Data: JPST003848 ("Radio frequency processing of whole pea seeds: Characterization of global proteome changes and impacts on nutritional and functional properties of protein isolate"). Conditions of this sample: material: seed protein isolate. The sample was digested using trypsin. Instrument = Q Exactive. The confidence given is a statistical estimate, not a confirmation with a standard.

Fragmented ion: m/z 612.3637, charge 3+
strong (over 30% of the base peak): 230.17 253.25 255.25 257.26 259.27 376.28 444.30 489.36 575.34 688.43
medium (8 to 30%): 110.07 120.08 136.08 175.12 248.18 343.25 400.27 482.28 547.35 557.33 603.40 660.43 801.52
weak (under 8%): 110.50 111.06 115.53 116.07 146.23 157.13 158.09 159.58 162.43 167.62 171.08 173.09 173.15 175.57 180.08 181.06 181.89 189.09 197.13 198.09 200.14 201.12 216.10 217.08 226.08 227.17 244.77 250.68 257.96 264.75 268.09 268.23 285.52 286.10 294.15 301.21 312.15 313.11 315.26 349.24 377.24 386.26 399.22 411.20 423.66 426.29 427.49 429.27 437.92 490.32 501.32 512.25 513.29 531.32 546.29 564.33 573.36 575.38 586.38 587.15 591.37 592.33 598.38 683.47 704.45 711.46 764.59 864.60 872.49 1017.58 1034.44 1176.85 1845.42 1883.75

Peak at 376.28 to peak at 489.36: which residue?
Taking the difference yields 113.08, in agreement with leucine or isoleucine (L/I), residue mass 113.08.

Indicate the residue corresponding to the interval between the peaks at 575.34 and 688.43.
Gap 113.09: leucine or isoleucine (L/I), residue mass 113.08.

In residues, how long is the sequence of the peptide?
12 residues.

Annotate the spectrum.
230.17 whole tag | 315.26 a1 | 343.25 b1 | 376.28 y1 | 426.29 b2-H2O | 444.30 b2 | 489.36 y2 | 547.35 a3 | 557.33 b3-H2O | 575.34 b3 | 586.38 y3-NH3 | 603.40 y3 | 660.43 a4 | 688.43 b4 | 1017.58 b7

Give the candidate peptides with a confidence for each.
[TMT6plex]-LTMLLTDSQNIK[TMT6plex], 0.99

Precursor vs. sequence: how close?
m/z (calc) = 612.3619; error = +2.9 ppm.

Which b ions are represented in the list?
b1, b2, b3, b4 and b7.